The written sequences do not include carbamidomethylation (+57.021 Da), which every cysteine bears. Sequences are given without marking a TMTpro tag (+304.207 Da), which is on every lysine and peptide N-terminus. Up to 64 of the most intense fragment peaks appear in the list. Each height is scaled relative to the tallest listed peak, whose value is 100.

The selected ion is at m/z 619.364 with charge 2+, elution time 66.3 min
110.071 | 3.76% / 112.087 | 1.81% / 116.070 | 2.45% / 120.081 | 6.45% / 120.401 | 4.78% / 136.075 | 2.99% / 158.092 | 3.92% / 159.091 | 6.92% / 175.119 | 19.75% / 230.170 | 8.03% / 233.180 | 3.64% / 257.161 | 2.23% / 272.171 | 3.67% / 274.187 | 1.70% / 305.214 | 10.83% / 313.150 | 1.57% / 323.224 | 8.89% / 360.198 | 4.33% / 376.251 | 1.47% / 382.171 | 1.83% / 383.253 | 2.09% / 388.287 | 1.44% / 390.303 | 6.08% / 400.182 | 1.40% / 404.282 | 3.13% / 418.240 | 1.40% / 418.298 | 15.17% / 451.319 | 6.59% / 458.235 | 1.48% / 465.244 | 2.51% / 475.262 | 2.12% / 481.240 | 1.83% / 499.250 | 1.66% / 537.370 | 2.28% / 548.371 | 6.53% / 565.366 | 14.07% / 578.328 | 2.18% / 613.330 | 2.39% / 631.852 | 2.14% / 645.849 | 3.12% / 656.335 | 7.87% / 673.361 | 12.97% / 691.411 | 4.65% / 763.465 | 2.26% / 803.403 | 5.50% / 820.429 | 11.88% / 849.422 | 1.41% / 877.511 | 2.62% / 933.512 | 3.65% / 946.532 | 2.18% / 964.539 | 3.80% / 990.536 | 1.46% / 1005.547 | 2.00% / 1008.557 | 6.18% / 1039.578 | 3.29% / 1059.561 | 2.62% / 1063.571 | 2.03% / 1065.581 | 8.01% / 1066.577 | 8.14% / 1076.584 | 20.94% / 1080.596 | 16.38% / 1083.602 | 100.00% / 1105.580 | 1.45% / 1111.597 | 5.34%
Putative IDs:
1. LFPTGGSVR (confidence 99%)
Intensity explained: 34%; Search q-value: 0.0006; Protein: Laminin subunit alpha-5 (LAMA5, O15230); Residues: 3080-3088; Precursor neutral mass: 1236.713 Da; Stretches of unproven order: P3-T4
Peak labels: y_1 (175.119) | b_1 (418.298) | b_2 (565.366) | y_7 (673.361) | y_8 (820.429) | intact tag (305.214) | y_7-NH3 (656.335) | immonium F (120.081) | a_1 (390.303) | y_8-NH3 (803.403) | y_1-NH3 (158.092) | b_7 (964.539) | b_6 (877.511) | a_2 (537.370) | b_4 (763.465) | y_2-NH3 (257.161) | b_7-H2O (946.532) | y_5 (475.262) | immonium R-NH3 (112.087) | y_2 (274.187) | internal-PTGGSV (499.250) | internal-PTGG (313.150) | y_5-NH3 (458.235) | internal-PTGGS (400.182) | y_4 (418.240)

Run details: The sample originates from Homo sapiens. The peptides result from digestion with trypsin. Spectra from Orbitrap Exploris 480, fragmentation method HCD.